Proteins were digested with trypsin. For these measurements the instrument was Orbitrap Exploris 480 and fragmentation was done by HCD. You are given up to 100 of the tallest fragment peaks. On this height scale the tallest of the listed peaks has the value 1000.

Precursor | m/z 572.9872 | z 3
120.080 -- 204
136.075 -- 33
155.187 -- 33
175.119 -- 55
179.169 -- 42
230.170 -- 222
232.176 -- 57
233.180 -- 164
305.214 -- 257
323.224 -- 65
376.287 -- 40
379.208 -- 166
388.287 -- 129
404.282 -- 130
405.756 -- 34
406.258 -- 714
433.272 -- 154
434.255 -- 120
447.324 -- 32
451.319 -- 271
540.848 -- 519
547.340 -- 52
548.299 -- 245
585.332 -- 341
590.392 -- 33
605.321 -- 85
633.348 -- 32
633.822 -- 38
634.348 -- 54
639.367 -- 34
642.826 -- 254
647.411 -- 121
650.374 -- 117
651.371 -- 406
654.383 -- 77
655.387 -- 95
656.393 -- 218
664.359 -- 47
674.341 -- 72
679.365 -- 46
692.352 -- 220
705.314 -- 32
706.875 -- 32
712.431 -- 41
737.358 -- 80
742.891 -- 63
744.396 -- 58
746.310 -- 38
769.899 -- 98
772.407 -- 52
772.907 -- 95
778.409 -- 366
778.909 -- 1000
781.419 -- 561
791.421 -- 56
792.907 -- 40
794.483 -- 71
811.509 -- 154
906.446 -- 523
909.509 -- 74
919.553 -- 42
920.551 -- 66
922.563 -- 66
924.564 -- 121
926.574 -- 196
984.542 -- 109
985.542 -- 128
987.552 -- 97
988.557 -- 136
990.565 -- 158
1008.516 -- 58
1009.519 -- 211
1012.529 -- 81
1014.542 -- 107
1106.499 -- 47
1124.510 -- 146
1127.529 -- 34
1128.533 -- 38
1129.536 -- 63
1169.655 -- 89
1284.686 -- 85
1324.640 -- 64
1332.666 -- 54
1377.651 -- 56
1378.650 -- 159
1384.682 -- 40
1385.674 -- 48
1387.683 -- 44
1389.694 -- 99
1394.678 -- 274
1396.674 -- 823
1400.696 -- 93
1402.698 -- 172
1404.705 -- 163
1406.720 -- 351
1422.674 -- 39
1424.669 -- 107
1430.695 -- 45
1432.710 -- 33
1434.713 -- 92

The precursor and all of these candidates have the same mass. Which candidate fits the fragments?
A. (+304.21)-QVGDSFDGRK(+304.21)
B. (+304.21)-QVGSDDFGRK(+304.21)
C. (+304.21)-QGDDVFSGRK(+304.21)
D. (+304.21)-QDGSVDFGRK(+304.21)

Answer: D
Ion matches (b and y): 5 for A, 8 for B, 5 for C and 13 for D.

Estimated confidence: confident
Fragment assignments:
- 120.080: imm(F)
- 305.214: cleaved tag
- 406.258: y4++
- 433.272: b1
- 451.319: y1
- 548.299: b2
- 585.332: y8++
- 590.392: y2-NH3
- 605.321: b3
- 633.822: b9++
- 647.411: y3-NH3
- 664.359: a4
- 674.341: b4-H2O
- 692.352: b4
- 791.421: b5
- 794.483: y4-NH3
- 811.509: y4
- 906.446: b6
- 909.509: y5-NH3
- 1169.655: y8
- 1284.686: y9